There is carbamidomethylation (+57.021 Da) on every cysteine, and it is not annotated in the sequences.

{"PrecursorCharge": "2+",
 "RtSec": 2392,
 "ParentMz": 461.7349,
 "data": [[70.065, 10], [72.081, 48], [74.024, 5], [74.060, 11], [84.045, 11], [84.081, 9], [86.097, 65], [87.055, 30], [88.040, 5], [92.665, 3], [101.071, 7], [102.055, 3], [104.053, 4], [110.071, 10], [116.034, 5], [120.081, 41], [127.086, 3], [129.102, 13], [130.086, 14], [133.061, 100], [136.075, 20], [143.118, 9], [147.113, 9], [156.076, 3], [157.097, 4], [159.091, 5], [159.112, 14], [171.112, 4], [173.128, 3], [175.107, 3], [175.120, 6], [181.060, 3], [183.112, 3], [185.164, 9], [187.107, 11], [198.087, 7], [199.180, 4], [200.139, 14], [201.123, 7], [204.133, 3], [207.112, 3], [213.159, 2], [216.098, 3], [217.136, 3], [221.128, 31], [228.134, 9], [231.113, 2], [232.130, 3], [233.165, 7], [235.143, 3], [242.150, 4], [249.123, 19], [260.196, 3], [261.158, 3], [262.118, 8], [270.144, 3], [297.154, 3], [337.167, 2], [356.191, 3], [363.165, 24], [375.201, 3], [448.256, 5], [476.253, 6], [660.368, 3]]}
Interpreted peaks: 133.061 -> y1 +N, 232.130 -> y2 +V, 249.123 -> b2 +TF, 363.165 -> b3 +N, 476.253 -> b4 +I, 116.034 -> y1-NH3, 231.113 -> b2-H2O, 74.060 -> a1, 221.128 -> a2, 448.256 -> a4, 159.112 -> int SV-CO, 187.107 -> int SV, 198.087 -> int QS-H2O, 200.139 -> int NI-CO, 216.098 -> int QS, 228.134 -> int NI, 242.150 -> int IQ, 262.118 -> int FN, 356.191 -> int NIQ, 375.201 -> int FNI, 72.081 -> imm. V, 84.045 -> imm. Q-NH3, 86.097 -> imm. L/I, 87.055 -> imm. N, 101.071 -> imm. Q, 120.081 -> imm. F
Hits:
  TFNIQSVN - 0.95
PTMs: none
Elemental formula: C40H63N11O14
Calculated monoisotopic mass: 921.4556 Da
Error: -0.4 ppm
Explained intensity: 70%
Protein: Alpha-2-macroglobulin-like protein 1 (A2ML1, A8K2U0)
Order not fixed by the main ion series: T1-F2, Q5-S6

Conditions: The sample was obtained from Homo sapiens. Sample details: material: saliva. Digestion protease: trypsin. Which instrument and fragmentation? Q Exactive and HCD.